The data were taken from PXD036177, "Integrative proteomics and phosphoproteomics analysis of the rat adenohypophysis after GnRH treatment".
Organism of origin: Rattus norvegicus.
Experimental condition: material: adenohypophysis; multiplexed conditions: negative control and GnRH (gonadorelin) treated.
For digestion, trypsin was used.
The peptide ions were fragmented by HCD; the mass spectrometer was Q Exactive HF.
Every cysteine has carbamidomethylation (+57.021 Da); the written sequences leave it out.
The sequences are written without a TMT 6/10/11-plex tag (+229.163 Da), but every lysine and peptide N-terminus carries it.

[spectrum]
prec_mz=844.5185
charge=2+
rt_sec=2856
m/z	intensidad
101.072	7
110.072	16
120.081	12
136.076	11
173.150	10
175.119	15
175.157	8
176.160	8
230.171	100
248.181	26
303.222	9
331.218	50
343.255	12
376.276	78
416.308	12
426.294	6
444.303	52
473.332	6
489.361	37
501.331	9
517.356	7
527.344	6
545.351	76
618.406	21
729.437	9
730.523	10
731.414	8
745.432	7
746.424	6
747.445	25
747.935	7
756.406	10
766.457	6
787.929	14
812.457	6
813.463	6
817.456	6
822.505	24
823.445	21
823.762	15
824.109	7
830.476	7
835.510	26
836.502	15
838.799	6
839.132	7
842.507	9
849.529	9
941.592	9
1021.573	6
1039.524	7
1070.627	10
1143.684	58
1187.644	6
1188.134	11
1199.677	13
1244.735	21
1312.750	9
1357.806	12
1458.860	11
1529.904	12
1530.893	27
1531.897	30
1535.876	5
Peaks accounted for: 376.28 y1; 489.36 y2; 618.41 y3; 747.45 y4; 1143.68 y8; 1244.74 y9; 1357.81 y10; 331.22 b1; 444.30 b2; 545.35 b3; 729.44 b5; 941.59 b7; 1070.63 b8; 1199.68 b9; 1312.75 b10; 426.29 b2-H2O; 527.34 b3-H2O; 303.22 a1; 416.31 a2; 517.36 a3; 835.51 parent-H2O²⁺; 230.17 intact tag
Sequences that fit:
* TITPSLVEELK - 99%
Error: +3.0 ppm
Share of listed intensity explained: 58%
Backbone bonds with an ion: 8 of 10
Measured neutral mass: 1687.022 Da